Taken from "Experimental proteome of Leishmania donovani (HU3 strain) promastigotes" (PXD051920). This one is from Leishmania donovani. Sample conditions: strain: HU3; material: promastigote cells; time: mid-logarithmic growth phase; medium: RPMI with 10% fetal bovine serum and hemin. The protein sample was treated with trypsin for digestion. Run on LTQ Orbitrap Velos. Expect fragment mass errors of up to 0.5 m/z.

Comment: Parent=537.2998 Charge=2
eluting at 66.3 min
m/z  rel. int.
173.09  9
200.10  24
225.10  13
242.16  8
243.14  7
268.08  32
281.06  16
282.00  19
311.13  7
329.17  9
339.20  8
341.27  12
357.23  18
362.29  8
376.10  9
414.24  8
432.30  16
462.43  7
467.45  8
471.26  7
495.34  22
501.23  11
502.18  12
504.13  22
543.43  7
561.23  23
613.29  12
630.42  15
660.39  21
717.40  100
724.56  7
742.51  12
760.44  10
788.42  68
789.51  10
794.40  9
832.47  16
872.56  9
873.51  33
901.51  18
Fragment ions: 173.09 b2+, 268.08 b3-H2O+, 329.17 a4+, 339.20 b4-H2O+, 357.23 b4+, 414.24 b5+, 432.30 y4+, 495.34 b6-H2O+, 543.43 y5-H2O+, 561.23 y5+, 660.39 y6+, 717.40 y7+, 788.42 y8+, 789.51 y8+ isotope, 794.40 b9-H2O+, 901.51 y9+
ID: ATIAGVEAVDK (confidence 99%)
Molecular formula: C46H80N12O17
Theoretical neutral mass: 1072.5764 Da
Mass error: +8.0 ppm
Bond coverage: 6 of 10
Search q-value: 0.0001
Measured neutral mass: 1072.585 Da